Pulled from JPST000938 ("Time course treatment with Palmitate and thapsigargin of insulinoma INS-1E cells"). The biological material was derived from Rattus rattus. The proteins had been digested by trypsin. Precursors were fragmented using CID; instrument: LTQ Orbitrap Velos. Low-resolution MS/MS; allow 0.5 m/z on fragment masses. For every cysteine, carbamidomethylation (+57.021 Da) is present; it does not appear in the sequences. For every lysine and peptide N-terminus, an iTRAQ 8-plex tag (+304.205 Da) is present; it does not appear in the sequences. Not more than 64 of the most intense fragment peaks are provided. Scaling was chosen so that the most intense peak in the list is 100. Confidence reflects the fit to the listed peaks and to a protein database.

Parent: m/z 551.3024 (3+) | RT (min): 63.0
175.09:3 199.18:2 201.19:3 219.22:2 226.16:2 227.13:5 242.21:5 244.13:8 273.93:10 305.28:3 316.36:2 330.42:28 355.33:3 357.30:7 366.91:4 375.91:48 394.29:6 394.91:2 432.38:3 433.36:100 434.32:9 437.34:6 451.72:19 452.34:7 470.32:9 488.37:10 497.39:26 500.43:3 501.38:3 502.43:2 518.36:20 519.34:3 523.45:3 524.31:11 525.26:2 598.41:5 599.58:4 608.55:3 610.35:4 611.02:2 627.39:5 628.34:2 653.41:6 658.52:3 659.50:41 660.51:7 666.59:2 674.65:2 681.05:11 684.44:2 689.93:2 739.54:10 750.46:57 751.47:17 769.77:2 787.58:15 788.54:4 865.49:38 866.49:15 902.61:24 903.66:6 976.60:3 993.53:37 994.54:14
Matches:
  QLLQDPESYVR (prob. 99%)
Elemental formula: C66[13C]7H118N19[15N]O23
Monoisotopic mass: 1650.8884 Da
Explained intensity: 83%
Bonds covered: 10 of 10
Measured neutral mass: 1650.885 Da
Assignments: 437.34 (y3+) | 219.22 (y3++) | 524.31 (y4+) | 653.41 (y5+) | 750.46 (y6+) | 375.91 (y6++) | 865.49 (y7+) | 993.53 (y8+) | 497.39 (y8++) | 610.35 (y10++) | 273.93 (b2++) | 659.50 (b3+) | 330.42 (b3++) | 787.58 (b4+) | 902.61 (b5+) | 451.72 (b5++) | 500.43 (b6++) | 608.55 (b8++) | 689.93 (b9++) | 739.54 (b10++) | 488.37 (y8-H2O++) | 681.05 (b9-H2O++) | 518.36 (a2+) | 433.36 (b1+ or y7++) | 525.26 (y4+ isotope) | 660.51 (b3+ isotope) | 751.47 (y6+ isotope) | 788.54 (b4+ isotope) | 866.49 (y7+ isotope) | 903.66 (b5+ isotope) | 994.54 (y8+ isotope)